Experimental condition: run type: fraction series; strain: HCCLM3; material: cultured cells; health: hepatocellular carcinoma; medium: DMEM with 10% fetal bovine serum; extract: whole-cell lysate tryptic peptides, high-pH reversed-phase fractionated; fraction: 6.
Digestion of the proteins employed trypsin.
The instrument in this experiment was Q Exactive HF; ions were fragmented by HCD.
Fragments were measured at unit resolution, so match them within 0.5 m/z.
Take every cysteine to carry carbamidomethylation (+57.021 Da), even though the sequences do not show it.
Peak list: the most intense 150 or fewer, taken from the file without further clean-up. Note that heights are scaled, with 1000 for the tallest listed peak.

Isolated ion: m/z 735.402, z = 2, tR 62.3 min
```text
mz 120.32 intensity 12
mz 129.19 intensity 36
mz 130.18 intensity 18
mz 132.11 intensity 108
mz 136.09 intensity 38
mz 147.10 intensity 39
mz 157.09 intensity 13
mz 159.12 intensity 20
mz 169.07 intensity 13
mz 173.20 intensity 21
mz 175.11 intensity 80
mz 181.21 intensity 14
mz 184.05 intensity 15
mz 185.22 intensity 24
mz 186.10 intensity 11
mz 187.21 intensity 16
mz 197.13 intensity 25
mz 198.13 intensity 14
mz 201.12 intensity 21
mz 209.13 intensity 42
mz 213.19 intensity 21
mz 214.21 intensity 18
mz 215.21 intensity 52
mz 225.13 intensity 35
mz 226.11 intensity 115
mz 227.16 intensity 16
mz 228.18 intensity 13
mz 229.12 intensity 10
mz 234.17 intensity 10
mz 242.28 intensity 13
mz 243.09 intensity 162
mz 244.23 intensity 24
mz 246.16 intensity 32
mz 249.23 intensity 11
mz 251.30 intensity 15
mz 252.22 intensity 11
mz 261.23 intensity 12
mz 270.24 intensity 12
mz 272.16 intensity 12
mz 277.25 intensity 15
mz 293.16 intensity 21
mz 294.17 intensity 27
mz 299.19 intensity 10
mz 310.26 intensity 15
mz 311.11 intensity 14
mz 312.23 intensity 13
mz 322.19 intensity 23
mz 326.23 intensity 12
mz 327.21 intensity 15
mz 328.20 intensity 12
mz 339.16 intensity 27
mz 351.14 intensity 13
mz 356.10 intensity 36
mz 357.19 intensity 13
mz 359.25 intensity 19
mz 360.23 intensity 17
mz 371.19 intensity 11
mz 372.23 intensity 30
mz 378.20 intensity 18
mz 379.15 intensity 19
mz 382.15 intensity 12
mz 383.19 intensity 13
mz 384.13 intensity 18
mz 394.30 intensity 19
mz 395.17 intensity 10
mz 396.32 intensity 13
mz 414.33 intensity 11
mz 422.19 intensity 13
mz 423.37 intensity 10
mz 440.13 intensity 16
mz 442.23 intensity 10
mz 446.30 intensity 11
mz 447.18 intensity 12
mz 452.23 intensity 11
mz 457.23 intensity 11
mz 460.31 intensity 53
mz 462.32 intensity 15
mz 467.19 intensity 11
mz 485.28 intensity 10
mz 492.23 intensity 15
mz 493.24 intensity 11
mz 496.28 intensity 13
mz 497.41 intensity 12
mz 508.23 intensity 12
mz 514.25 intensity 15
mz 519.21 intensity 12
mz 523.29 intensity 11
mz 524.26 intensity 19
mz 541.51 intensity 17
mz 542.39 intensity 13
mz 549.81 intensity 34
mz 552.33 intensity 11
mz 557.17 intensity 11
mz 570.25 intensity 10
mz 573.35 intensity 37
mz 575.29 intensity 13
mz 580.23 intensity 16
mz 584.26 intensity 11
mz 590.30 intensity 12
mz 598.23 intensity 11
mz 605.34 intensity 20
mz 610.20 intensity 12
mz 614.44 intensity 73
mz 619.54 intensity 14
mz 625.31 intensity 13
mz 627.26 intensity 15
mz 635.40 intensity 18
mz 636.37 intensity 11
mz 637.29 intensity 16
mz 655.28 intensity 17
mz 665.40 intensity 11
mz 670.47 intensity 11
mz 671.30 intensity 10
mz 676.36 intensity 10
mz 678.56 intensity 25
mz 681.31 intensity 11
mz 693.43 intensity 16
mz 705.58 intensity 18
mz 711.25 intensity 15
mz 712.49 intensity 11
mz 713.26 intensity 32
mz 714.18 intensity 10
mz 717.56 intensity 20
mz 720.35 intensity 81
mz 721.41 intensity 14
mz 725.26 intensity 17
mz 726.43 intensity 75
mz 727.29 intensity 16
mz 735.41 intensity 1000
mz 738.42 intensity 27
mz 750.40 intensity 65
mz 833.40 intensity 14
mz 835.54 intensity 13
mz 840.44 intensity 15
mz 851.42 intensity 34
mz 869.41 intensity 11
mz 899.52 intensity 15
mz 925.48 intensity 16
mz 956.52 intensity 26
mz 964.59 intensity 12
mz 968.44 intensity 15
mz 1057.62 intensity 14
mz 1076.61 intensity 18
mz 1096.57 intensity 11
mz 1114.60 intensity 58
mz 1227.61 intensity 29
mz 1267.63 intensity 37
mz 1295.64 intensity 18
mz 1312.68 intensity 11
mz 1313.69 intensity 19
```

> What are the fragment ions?
y1	147.10
y2	246.16
y3	359.25
y4	460.31
y5	573.35
y7	899.52
y8	956.52
y9	1057.62
y10	1114.60
y11	1227.61
y11^2	614.44
y12^2	678.56
b2	243.09
b3	356.10
b5	514.25
y10-H2O	1096.57
b2-H2O	225.13
b2-NH3	226.11
b3-NH3	339.16
b4-NH3	396.32
b5-H2O	496.28
a2	215.21
a8	869.41
precursor-H2O^2	726.43
Y immonium	136.09

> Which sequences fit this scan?
NQLGTGYYLTLVK
How sure: almost certain, 99%
Runners-up: none

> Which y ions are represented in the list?
y1, y2, y3, y4, y5, y7, y8, y9, y10, y11 and y12.

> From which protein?
Phospholipid-transporting ATPase ABCA1 (ABCA1, O95477), residues 1120 to 1132.

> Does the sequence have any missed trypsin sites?
There are none.